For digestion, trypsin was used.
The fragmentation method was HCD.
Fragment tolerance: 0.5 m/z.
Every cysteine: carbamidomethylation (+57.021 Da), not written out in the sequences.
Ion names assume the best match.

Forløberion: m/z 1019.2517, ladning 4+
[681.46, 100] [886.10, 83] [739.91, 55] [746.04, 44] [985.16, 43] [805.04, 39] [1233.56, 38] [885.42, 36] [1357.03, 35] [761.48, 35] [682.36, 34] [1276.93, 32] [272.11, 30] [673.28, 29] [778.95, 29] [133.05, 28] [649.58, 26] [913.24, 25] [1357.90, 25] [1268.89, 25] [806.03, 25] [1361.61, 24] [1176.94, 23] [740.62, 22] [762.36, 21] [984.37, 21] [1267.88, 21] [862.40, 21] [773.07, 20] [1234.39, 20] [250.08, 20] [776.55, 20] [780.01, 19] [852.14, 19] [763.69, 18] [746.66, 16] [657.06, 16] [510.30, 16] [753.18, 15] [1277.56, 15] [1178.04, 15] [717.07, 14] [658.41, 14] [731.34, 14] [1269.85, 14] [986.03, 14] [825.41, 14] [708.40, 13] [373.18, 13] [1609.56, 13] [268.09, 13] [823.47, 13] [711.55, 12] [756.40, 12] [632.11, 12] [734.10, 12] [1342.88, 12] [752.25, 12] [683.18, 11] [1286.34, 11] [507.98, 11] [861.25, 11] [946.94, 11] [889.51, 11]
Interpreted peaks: no ion series assigned
ID: unassigned
Neutral mass: 4072.978 Da